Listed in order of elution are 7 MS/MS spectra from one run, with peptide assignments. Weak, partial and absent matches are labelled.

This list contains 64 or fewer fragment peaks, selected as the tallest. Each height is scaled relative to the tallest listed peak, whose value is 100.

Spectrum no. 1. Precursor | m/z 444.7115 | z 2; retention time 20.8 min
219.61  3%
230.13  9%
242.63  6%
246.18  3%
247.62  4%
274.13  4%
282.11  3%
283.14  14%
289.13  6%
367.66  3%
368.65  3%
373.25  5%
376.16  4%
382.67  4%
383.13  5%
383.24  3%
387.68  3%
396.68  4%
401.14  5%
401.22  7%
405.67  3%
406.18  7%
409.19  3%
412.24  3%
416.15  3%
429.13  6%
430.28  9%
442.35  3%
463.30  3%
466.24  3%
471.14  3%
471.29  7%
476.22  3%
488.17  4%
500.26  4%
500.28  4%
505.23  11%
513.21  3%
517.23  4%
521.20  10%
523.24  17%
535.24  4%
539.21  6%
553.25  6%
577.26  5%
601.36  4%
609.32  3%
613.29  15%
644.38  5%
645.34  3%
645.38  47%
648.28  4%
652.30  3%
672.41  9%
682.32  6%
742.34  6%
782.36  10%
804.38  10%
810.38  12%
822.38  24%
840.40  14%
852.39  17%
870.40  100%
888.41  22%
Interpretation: unknown
Observed mass: 887.408 Da

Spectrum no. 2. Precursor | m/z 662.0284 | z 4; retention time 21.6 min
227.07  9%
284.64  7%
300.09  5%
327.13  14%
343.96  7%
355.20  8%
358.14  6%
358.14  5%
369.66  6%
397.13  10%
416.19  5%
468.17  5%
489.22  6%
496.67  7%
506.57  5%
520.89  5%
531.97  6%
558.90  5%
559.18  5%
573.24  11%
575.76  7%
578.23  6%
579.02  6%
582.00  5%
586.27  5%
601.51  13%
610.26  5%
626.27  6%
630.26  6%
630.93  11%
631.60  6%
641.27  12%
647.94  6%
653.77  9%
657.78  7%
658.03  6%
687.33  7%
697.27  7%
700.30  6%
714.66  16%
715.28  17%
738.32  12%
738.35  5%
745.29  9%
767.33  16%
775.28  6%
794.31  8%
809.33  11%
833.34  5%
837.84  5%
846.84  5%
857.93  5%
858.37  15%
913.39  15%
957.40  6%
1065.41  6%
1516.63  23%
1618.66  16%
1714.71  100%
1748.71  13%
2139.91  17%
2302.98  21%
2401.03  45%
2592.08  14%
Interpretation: EDTC(+57.02)ARPTPGAGAQIETNPGNC(+57.02)YK plus a calcium ion in place of two protons (+37.947 Da), site not determined
Match probability: 40%
Also possible: none found
Observed mass: 2644.084 Da
Peak identities:
y5	641.27
y6	738.32
y6++	369.66
y13++	745.29
y15++	809.33
y16	1714.71
y21+++	767.33
y22	2401.03
b16++	846.84
b2-H2O	227.07
b5-H2O	559.18
b6-H2O	715.28
b6-H2O++	358.14
b8-H2O	913.39
b16-H2O++	837.84
precursor-NH3++++	657.78
internal TC(+57.02)AR	489.22
precursor-NH3++++ isotope	658.03

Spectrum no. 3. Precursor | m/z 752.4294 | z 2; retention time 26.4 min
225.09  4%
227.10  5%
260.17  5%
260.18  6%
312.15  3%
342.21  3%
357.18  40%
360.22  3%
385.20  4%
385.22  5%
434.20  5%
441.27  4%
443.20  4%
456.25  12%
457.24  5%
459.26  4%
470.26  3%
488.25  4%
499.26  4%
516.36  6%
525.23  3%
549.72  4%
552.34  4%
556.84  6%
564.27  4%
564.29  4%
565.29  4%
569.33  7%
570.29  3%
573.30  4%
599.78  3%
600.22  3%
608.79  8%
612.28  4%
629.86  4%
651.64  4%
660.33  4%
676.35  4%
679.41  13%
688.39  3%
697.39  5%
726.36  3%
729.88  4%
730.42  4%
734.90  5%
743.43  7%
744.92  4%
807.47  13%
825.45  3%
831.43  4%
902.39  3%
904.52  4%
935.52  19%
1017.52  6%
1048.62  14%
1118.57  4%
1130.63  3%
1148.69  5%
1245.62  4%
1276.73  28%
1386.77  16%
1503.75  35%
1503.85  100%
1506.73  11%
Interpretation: VQEVLQQYK(+57.02)ALK
Match probability: 70%
Also possible: none found
Observed mass: 1502.844 Da
Peak identities:
y4	516.36
y5	679.41
y6	807.47
y7	935.52
y8	1048.62
y10	1276.73
b3	357.18
b4	456.25
b5	569.33
b6	697.39
b7	825.45
y10-H2O++	629.86
y11-H2O	1386.77
precursor-H2O++	743.43
precursor	1503.85
internal QEVL	470.26

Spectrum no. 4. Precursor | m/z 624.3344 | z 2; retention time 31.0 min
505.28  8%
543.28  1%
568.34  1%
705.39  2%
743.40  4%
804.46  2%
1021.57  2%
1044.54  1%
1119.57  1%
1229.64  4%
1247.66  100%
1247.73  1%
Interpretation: KGEEVSIPGFGK
Match probability: 90%
Also possible: none found
Share of listed intensity explained: 94% | Organism: Caulobacter vibrioides | Observed mass: 1246.654 Da
Peak identities:
y5	505.28
y7	705.39
y8	804.46
y11	1119.57
b5	543.28
b7	743.40
b10	1044.54
precursor	1247.66

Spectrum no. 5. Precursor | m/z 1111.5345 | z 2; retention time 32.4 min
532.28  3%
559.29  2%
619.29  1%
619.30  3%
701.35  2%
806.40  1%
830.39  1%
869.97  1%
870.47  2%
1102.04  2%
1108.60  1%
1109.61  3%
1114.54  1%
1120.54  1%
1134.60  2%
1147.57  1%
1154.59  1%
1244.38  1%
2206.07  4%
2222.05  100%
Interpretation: PTAFAAAAEGGSASVESVSGADAAK
Match probability: 90%
Also possible: none found
Share of listed intensity explained: 83% | Organism: Caulobacter vibrioides | Observed mass: 2221.054 Da
Peak identities:
y6	532.28
y7	619.30
y12	1120.54
b6	559.29
b8	701.35
b9	830.39
precursor	2222.05

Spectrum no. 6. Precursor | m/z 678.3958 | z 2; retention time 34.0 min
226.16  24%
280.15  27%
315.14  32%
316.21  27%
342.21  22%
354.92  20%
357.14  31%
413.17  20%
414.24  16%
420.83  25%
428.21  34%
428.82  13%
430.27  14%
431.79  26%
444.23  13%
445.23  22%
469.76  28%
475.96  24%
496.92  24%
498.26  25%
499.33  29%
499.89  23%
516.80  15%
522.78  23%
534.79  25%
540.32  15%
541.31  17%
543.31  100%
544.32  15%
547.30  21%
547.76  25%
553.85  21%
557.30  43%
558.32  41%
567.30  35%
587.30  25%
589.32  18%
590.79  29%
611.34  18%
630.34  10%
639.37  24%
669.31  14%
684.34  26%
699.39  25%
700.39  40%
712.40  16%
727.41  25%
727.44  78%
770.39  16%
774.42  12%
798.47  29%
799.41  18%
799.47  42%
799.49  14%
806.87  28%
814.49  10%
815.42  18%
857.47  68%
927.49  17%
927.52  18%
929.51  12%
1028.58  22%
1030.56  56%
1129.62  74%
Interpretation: LITTEAAIVEAPK
Match probability: 99%
Also possible: none found
Share of listed intensity explained: 27% | Organism: Caulobacter vibrioides | Observed mass: 1354.777 Da
Peak identities:
y5	543.31
y7	727.44
y8	798.47
y9	927.52
y10	1028.58
y11	1129.62
b5	558.32
b7	700.39
y2-H2O	226.16
y6-NH3	639.37
b6-H2O	611.34

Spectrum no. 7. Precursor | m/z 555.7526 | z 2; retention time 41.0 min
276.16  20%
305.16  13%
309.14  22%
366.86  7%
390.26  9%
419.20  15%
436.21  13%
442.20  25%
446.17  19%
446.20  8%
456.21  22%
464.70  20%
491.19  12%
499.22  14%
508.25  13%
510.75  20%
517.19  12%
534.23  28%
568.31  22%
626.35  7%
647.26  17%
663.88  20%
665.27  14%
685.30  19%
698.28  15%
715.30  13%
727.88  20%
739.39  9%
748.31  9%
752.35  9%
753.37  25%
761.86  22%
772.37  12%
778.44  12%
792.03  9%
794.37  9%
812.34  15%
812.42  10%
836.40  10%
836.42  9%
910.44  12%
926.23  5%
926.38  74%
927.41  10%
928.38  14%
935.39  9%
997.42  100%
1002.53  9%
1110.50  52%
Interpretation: IAGGFMDFD(-18.01)R
Match probability: 85%
Also possible: none found
Share of listed intensity explained: 37% | Organism: Caulobacter vibrioides | Observed mass: 1109.491 Da
Peak identities:
y3	419.20
y4	534.23
y5	665.27
y6	812.34
y8	926.38
y9	997.42
y9++	499.22
y5-H2O	647.26
precursor	1110.50

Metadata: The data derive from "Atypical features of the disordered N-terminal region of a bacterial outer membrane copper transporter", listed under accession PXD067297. Species sampled: Caulobacter vibrioides NA1000. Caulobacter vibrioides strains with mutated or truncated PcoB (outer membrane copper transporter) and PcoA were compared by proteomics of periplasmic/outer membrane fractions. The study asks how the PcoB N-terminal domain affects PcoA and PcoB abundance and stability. Conditions of this sample: strain: NA1000; medium: PYE. The peptides come from proteins digested with trypsin. Instrument used: timsTOF Pro.